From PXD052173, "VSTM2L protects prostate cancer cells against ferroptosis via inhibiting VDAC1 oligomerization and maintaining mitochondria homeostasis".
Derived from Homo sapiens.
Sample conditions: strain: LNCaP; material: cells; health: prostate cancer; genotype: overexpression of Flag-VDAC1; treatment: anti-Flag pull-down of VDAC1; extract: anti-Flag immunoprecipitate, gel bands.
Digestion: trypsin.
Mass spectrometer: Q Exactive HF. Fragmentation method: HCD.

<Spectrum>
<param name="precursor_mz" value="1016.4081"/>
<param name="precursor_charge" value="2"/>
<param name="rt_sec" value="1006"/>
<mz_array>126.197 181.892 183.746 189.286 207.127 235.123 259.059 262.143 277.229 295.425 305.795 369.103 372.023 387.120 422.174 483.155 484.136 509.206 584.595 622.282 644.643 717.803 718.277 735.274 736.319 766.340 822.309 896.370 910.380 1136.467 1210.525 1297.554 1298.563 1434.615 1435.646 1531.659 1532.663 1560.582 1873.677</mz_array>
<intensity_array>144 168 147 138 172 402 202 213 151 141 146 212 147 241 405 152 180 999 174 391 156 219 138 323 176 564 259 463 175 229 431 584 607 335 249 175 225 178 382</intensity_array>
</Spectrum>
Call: [Formyl]-DDQNPHSSNIC[Carbamidomethyl]NISC[Carbamidomethyl]DK
Probability: 35%
Marked peaks: 259.059 = b2, 262.143 = y2, 369.103 = b3-H2O, 387.120 = b3, 422.174 = y3, 483.155 = b4-H2O, 484.136 = b4-NH3, 509.206 = y4, 622.282 = y5, 717.803 = y12²⁺, 735.274 = b6, 736.319 = y6, 766.340 = y13²⁺, 822.309 = b7, 896.370 = y7, 1136.467 = b10, 1210.525 = y10, 1297.554 = y11, 1298.563 = y11 isotope, 1434.615 = y12, 1531.659 = y13, 1532.663 = y13 isotope